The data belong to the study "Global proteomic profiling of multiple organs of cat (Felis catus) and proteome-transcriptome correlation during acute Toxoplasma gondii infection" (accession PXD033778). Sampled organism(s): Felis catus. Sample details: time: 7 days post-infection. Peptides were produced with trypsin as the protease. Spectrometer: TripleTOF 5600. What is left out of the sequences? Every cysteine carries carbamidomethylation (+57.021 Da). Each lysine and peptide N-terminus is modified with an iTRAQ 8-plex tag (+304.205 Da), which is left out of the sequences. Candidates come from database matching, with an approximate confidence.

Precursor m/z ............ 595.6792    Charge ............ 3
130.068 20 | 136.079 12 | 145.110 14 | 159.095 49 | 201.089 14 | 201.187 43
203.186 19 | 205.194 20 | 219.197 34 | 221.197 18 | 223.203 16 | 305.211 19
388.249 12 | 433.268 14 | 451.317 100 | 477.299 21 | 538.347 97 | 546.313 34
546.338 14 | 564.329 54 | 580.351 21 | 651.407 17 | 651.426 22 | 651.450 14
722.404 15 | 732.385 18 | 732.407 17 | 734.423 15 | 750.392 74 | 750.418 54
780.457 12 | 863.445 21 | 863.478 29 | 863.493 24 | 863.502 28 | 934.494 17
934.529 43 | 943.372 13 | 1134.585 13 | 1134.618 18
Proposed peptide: TASWLAAELSK
Confidence in the match: 99%
Modifications: only the fixed ones
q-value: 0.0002
Species: Felis catus
Order not fixed by the main ion series: T1-A2, A7-E8
Fragment ions: [(305.211, "intact tag"), (451.317, "y1"), (477.299, "b2"), (538.347, "y2"), (546.313, "b3-H2O"), (564.329, "b3"), (651.426, "y3"), (732.407, "b4-H2O"), (750.418, "b4"), (863.493, "b5"), (934.529, "b6"), (1134.618, "b8")]